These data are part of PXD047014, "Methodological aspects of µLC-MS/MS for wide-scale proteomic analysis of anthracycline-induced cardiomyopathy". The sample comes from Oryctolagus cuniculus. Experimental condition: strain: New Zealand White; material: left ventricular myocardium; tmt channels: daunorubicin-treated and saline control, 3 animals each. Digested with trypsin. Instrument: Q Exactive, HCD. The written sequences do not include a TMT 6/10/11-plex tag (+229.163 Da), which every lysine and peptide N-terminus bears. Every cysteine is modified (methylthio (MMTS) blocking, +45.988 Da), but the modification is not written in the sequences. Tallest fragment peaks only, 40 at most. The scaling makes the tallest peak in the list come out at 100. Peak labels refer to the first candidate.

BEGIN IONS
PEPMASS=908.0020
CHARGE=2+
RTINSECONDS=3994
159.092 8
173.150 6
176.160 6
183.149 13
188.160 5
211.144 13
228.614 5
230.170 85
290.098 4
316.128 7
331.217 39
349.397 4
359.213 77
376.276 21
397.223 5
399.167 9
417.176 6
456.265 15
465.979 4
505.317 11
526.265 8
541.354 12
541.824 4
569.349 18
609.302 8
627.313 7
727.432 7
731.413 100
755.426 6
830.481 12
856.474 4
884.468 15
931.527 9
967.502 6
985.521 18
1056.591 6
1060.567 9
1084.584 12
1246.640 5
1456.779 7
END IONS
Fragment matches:
376.276,y1 +K
505.317,y2 +E
731.413,y4 +PE
830.481,y5 +V
931.527,y6 +T
1060.567,y7 +E
1246.640,y8 +W
1456.779,y10 +PI
359.213,b1 +E
456.265,b2 +P
569.349,b3 +I
755.426,b4 +W
884.468,b5 +E
985.521,b6 +T
1084.584,b7 +V
967.502,b6-H2O
331.217,a1
541.354,a3
727.432,a4
856.474,a5
1056.591,a7
183.149,int. PI-CO
211.144,int. PI
316.128,int. WE
397.223,int. PIW
399.167,int. WET-H2O
417.176,int. WET
526.265,int. PIWE
627.313,int. PIWET
159.092,immonium W
230.170,whole tag
Sequences that fit:
  EPIWETVPEEK | firm
Precursor error: +1.5 ppm; Explained intensity: 92%; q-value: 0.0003; Precursor neutral mass: 1813.989 Da